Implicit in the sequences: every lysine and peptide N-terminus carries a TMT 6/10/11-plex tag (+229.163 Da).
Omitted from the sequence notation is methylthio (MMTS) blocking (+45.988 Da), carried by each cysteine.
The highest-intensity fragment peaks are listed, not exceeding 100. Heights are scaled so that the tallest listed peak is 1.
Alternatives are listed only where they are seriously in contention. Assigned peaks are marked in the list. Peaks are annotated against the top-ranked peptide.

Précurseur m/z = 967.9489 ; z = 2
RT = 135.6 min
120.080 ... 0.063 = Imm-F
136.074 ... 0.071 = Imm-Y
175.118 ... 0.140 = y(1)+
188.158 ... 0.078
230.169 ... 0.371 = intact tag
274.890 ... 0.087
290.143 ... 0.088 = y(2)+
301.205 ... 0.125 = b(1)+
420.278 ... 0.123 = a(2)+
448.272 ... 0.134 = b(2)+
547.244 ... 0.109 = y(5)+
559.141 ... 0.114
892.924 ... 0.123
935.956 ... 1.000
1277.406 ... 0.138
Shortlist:
1) AFVSM[Oxidation]VYSEEGAEDR | 90%
Chemical formula: C80[13C]4H128N19[15N]O30S | Calculated mass: 1933.8930 Da | Mass error: -5.1 ppm | Share of listed intensity explained: 44%

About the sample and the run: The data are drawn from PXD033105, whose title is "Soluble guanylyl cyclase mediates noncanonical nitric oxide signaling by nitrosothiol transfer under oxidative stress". Organisms in this study: Mus musculus and Rattus norvegicus. Proteins digested with trypsin, TMT 10-plex labelled, pooled, high-pH RP fractionated; biotinylated (formerly S-nitrosated) peptides enriched by avidin affinity; nano-LC C18 on Orbitrap, data-dependent CID MS/MS. Protease used: trypsin. The instrument was Q Exactive HF.